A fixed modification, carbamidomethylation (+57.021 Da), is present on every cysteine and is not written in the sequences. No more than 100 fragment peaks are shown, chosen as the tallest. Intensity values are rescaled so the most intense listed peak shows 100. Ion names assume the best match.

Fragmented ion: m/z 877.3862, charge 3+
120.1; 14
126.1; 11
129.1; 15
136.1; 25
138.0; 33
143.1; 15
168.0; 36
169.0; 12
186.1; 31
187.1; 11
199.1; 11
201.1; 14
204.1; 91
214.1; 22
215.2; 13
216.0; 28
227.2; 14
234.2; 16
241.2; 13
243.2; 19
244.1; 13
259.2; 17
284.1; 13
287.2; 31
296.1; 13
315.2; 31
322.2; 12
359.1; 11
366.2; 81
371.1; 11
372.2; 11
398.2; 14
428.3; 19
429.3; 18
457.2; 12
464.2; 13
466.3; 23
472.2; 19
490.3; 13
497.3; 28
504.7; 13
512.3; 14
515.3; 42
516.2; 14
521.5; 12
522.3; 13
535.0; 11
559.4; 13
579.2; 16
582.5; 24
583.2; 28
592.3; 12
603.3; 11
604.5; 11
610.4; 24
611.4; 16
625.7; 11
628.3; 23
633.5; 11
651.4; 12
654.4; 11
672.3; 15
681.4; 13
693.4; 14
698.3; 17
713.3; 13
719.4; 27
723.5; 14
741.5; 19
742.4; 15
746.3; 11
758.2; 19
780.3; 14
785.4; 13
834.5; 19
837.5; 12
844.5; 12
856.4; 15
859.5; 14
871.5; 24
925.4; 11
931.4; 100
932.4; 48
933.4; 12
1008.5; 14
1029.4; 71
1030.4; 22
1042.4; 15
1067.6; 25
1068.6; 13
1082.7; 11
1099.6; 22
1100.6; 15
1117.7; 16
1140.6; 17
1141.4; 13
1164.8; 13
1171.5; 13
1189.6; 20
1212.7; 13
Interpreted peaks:
| m/z | ion |
|---|---|
| 234.2 | y2 +SK |
| 464.2 | y4 +DD |
| 579.2 | y5 +D |
| 746.3 | y6 +S[+79.9663] |
| 1029.4 | y9 +PDA |
| 216.0 | b3 +TGG |
| 315.2 | b4 +V |
| 428.3 | b5 +L |
| 515.3 | b6 +S |
| 628.3 | b7 +L |
| 741.5 | b8 +I |
| 856.4 | b9 +D |
| 1117.7 | b11 +CT |
| 129.1 | y1-18 |
| 719.4 | y7-98 |
| 931.4 | y9-98 |
| 497.3 | b6-18 |
| 723.5 | b8-18 |
| 287.2 | a4 |
| 871.5 | precursor-18^3 |
| 516.2 | b6 M+1 |
| 1030.4 | y9 M+1 |
Match: TGGVLSLIDCTLIEEPDAS[+79.9663]DDDSK
P(correct): 0.98
Other candidates: n/a
Bond coverage: 13 of 23 | Taxon: Homo sapiens

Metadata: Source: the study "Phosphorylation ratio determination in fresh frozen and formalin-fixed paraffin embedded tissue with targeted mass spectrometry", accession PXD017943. The material is from Homo sapiens. The sample: material: fresh frozen brain tissue; clinical group: normal brain. Spectra were acquired on Orbitrap Fusion Lumos. Fragments were measured at unit resolution, so match them within 0.5 m/z.